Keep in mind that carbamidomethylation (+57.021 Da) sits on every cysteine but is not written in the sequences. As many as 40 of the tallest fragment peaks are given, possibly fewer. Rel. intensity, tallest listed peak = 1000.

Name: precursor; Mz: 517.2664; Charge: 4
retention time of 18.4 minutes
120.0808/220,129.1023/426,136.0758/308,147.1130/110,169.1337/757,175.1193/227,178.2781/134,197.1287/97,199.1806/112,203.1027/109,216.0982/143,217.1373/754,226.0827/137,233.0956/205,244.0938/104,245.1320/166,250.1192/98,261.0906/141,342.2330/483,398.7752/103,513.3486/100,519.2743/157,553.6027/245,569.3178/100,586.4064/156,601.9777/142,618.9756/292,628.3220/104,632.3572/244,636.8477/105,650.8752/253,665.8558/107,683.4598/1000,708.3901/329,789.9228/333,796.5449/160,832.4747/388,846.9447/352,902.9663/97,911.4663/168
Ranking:
1. IMENYDCDTKLPGLLKR	0.99
Chemical formula: C89H148N24O28S2
Calculated mass: 2065.0336 Da
Precursor mass error: +1.4 ppm
Bonds covered: 10 of 16
Peak annotations: 136.0758 is immonium Y; 175.1193 is y1; 216.0982 is internal EN-CO; 217.1373 is a2; 226.0827 is internal EN-H2O; 233.0956 is internal ME-CO; 244.0938 is internal EN; 245.1320 is b2; 261.0906 is internal ME; 342.2330 is y6^2; 398.7752 is y7^2; 513.3486 is y9^2; 586.4064 is y5; 650.8752 is y11^2; 683.4598 is y6; 708.3901 is y12^2; 789.9228 is y13^2; 796.5449 is y7; 846.9447 is y14^2; 911.4663 is y15^2

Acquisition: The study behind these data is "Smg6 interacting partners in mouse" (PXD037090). The sample originates from Mus musculus. Conditions of this sample: material: chromatoid body from testis; genotype: Smg6 germ-cell conditional knockout (Ngn3-Cre); extract: DDX4 immunoprecipitation (chromatoid body isolation). Proteolysis: trypsin. These are HCD spectra acquired on LTQ Orbitrap Elite.